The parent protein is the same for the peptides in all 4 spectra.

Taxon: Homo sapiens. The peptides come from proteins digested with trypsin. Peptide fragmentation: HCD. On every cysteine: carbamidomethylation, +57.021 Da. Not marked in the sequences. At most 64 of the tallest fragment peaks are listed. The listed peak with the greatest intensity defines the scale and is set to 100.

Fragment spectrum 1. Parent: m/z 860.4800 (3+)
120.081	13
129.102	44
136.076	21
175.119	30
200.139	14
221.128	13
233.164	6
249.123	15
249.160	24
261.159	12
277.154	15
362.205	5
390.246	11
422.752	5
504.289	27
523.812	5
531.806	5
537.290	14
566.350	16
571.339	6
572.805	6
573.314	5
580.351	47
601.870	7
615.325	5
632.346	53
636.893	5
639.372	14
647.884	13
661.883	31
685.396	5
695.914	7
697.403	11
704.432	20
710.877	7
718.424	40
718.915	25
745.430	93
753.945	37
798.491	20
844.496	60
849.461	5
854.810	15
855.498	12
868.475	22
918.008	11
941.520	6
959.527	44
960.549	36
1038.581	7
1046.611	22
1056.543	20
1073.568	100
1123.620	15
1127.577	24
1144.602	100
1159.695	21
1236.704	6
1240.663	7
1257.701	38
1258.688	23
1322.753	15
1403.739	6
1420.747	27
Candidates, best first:
- AKSNRKLTFLYLANDVIQNSKR, probability 98%
Assigned peaks: y1 = 175.119 | y3 = 390.246 | y4 = 504.289 | y5 = 632.346 | y6 = 745.430 | y7 = 844.496 | y7^2+ = 422.752 | y8 = 959.527 | y9 = 1073.568 | y9^2+ = 537.290 | y10 = 1144.602 | y10^2+ = 572.805 | y11 = 1257.701 | y12 = 1420.747 | y12^2+ = 710.877 | b2 = 200.139 | b7 = 798.491 | b9 = 1046.611 | b9^2+ = 523.812 | b10 = 1159.695 | b10^2+ = 580.351 | b11 = 1322.753 | b11^2+ = 661.883 | b12^2+ = 718.424 | b13^2+ = 753.945 | b15^2+ = 868.475 | b16^2+ = 918.008 | b18^2+ = 1038.581 | y5-NH3 = 615.325 | y8-H2O = 941.520 | y9-NH3 = 1056.543 | y10-NH3 = 1127.577 | y11-NH3 = 1240.663 | y12-NH3 = 1403.739 | b10-H2O^2+ = 571.339 | prec-NH3^3+ = 854.810 | internal-TF-CO = 221.128 | internal-FL-CO = 233.164 | internal-TF = 249.123 | internal-LY-CO = 249.160 | internal-FL = 261.159 | internal-LY = 277.154 | internal-LTF = 362.205 | immonium F = 120.081 | immonium Y = 136.076

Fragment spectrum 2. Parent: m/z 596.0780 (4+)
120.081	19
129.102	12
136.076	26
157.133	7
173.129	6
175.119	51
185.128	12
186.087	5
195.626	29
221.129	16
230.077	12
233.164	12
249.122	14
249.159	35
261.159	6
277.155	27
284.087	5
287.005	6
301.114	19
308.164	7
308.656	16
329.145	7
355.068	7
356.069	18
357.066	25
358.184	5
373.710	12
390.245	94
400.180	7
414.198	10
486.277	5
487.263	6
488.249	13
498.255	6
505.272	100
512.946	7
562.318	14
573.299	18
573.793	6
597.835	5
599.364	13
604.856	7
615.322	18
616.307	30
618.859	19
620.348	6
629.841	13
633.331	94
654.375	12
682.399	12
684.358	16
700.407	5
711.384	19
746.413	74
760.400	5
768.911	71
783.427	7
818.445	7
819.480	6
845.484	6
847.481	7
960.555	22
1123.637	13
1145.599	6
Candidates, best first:
- SNRKLTFLYLANDVIQN[+0.9840]SKR, probability 99%
Assigned peaks: y1 = 175.119 | y3 = 390.245 | y3^2+ = 195.626 | y4 = 505.272 | y5 = 633.331 | y6 = 746.413 | y6^2+ = 373.710 | y7 = 845.484 | y10 = 1145.599 | y10^2+ = 573.299 | y11^2+ = 629.841 | b3 = 358.184 | b4 = 486.277 | b5 = 599.364 | b6 = 700.407 | b7 = 847.481 | b8 = 960.555 | b9 = 1123.637 | b9^2+ = 562.318 | b10^2+ = 618.859 | b11^2+ = 654.375 | b13^2+ = 768.911 | b13^3+ = 512.946 | b14^2+ = 818.445 | y4-H2O = 487.263 | y4-NH3 = 488.249 | y5-H2O = 615.322 | y5-NH3 = 616.307 | y5-H2O^2+ = 308.164 | y5-NH3^2+ = 308.656 | b6-H2O = 682.399 | b13-NH3^2+ = 760.400 | a7 = 819.480 | internal-LA-CO = 157.133 | internal-LA = 185.128 | internal-AN = 186.087 | internal-TF-CO = 221.129 | internal-ND = 230.077 | internal-FL-CO = 233.164 | internal-TF = 249.122 | internal-LY-CO = 249.159 | internal-FL = 261.159 | internal-LY = 277.155 | internal-AND = 301.114 | internal-NDV = 329.145 | internal-ANDV = 400.180 | internal-LAND = 414.198 | immonium F = 120.081 | immonium Y = 136.076

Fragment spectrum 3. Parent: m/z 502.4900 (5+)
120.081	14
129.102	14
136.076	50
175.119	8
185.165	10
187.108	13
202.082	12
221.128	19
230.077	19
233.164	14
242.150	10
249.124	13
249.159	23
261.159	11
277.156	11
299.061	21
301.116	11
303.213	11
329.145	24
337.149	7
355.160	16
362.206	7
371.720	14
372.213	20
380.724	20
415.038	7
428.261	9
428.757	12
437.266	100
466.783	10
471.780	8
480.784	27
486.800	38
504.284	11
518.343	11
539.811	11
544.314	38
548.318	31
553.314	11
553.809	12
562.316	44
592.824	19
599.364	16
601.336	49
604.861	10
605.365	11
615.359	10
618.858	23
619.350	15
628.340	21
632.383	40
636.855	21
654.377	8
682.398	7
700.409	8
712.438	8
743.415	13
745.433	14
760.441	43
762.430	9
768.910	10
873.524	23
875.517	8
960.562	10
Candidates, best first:
- SNRKLTFLYLANDVIQNSKRK, probability 90%
Assigned peaks: y2 = 303.213 | y4 = 518.343 | y5 = 632.383 | y6 = 760.441 | y6^2+ = 380.724 | y7 = 873.524 | y7^2+ = 437.266 | y8^2+ = 486.800 | y9^2+ = 544.314 | y10^2+ = 601.336 | y11^2+ = 636.855 | b2 = 202.082 | b5 = 599.364 | b6 = 700.409 | b8 = 960.562 | b8^2+ = 480.784 | b9^2+ = 562.316 | b10^2+ = 618.858 | b11^2+ = 654.377 | b13^2+ = 768.910 | y1-H2O = 129.102 | y5-NH3 = 615.359 | y6-NH3 = 743.415 | y6-H2O^2+ = 371.720 | y6-NH3^2+ = 372.213 | y7-H2O^2+ = 428.261 | y7-NH3^2+ = 428.757 | y10-NH3^2+ = 592.824 | y11-NH3^2+ = 628.340 | b6-H2O = 682.398 | b8-H2O^2+ = 471.780 | b9-H2O^2+ = 553.314 | internal-TF-CO = 221.128 | internal-ND = 230.077 | internal-FL-CO = 233.164 | internal-IQ = 242.150 | internal-TF = 249.124 | internal-LY-CO = 249.159 | internal-FL = 261.159 | internal-LY = 277.156 | internal-AND = 301.116 | internal-NDV = 329.145 | internal-LTF = 362.206 | immonium F = 120.081 | immonium Y = 136.076

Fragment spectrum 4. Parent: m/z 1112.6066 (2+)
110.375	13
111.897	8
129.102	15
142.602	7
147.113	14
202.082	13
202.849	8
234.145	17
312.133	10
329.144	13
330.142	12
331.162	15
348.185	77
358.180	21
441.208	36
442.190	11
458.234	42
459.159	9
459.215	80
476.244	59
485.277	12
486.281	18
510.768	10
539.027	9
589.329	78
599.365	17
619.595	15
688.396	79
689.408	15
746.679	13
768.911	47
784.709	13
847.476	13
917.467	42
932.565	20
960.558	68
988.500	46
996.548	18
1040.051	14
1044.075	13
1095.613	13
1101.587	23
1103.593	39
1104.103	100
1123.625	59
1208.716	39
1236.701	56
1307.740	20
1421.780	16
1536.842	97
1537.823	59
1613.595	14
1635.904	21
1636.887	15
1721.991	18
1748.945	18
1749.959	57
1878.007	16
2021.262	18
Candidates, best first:
- SNRKLTFLYLANDVIQNSK, probability 99%
Assigned peaks: y1 = 147.113 | y2 = 234.145 | y3 = 348.185 | y4 = 476.244 | y5 = 589.329 | y6 = 688.396 | y8 = 917.467 | y9 = 988.500 | y10 = 1101.587 | b2 = 202.082 | b3 = 358.180 | b4 = 486.281 | b5 = 599.365 | b7 = 847.476 | b8 = 960.558 | b9 = 1123.625 | b10 = 1236.701 | b11 = 1307.740 | b12 = 1421.780 | b13 = 1536.842 | b13^2+ = 768.911 | b14 = 1635.904 | b15 = 1748.945 | y1-H2O = 129.102 | y3-NH3 = 331.162 | y4-H2O = 458.234 | y4-NH3 = 459.215 | a8 = 932.565 | a10 = 1208.716 | prec-H2O^2+ = 1103.593 | prec-NH3^2+ = 1104.103 | internal-NDV = 329.144 | internal-QNS = 330.142

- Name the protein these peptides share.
  Regulation of nuclear pre-mRNA domain-containing protein 1B (RPRD1B, Q9NQG5).

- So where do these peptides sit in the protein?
  AKSNRKLTFLYLANDVIQNSKR (51-72), SNRKLTFLYLANDVIQNSK (53-71), SNRKLTFLYLANDVIQNSKR (53-72), SNRKLTFLYLANDVIQNSKRK (53-73).

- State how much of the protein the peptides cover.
  covered=23; length=326 residues; coverage=7%